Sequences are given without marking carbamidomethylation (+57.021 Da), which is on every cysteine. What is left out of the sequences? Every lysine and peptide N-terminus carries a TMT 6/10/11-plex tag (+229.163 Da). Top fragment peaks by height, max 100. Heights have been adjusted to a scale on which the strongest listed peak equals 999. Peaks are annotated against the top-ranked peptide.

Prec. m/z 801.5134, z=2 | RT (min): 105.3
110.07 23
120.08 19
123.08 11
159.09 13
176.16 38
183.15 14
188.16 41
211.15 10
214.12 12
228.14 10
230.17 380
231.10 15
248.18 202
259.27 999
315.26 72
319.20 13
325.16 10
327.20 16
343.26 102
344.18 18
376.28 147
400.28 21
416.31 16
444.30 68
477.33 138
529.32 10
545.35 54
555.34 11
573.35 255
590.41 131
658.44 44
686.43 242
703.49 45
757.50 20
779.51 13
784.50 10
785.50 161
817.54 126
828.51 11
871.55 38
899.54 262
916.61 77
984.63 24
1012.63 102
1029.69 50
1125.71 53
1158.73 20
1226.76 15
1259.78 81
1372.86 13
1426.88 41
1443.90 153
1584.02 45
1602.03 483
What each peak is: {"internal VN": 214.12, "internal NI": 228.14, "tag ion": 230.17, "internal TE": 231.10, "a1": 315.26, "internal LVN": 327.20, "b1": 343.26, "internal TEL": 344.18, "y1": 376.28, "a2": 416.31, "b2": 444.30, "y2": 477.33, "a3": 545.35, "b3-H2O": 555.34, "b3": 573.35, "y3": 590.41, "a4": 658.44, "b4": 686.43, "y4": 703.49, "a5": 757.50, "b5": 785.50, "y5": 817.54, "a6": 871.55, "b6": 899.54, "y6": 916.61, "a7": 984.63, "b7": 1012.63, "y7": 1029.69, "b8": 1125.71, "y8": 1158.73, "b9": 1226.76, "y9": 1259.78, "precursor": 1602.03}
ID: LTELVNILTK
P(correct): 99%
Formula: C68[13C]8H134N14[15N]2O20 | Precursor error: -2.9 ppm | Share of listed intensity explained: 66% | Backbone bonds with an ion: 9 of 9 | Source protein: Uncharacterized protein YjlC (yjlC, O34633) | Residues: 42-51

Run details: Sample source (organism): Bacillus subtilis PY79. Sample details: strain: PY79; material: mature spores; extract: high pH reversed-phase peptide fraction; fraction: 8. enzyme=trypsin. The peptides were measured on Orbitrap Fusion.